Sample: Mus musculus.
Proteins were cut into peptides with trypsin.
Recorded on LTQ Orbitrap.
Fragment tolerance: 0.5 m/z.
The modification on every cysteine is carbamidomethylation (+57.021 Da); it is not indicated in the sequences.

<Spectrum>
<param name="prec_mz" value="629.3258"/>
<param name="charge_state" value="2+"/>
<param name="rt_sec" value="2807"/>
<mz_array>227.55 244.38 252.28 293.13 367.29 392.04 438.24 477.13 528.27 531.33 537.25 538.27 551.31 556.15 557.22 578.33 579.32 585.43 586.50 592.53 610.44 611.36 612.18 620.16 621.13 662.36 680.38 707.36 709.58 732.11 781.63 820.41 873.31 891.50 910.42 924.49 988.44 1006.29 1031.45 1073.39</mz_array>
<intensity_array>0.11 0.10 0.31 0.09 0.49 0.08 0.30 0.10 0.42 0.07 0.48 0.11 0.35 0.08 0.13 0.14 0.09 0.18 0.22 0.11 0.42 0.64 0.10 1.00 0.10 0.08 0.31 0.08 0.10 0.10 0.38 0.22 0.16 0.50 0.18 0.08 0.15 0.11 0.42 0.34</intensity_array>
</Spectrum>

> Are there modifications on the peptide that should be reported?
Yes, specifically a heavy SILAC label on R11.

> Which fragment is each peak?
m/z 252.28: y2 +AR[+6.0201]
m/z 367.29: y3 +D
m/z 438.24: y4 +A
m/z 551.31: y5 +L
m/z 680.38: y6 +E
m/z 910.42: y8 +ET
m/z 1073.39: y9 +Y
m/z 537.25: y9²⁺
m/z 477.13: b4
m/z 578.33: b5 +T
m/z 707.36: b6 +E
m/z 820.41: b7 +L
m/z 891.50: b8 +A
m/z 662.36: y6-H2O
m/z 988.44: b9-H2O
m/z 620.16: precursor-H2O²⁺

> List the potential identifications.
* ALYETELADAR[+6.0201], 99%

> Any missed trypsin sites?
Zero missed sites.

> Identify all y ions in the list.
y2, y3, y4, y5, y6, y8 and y9.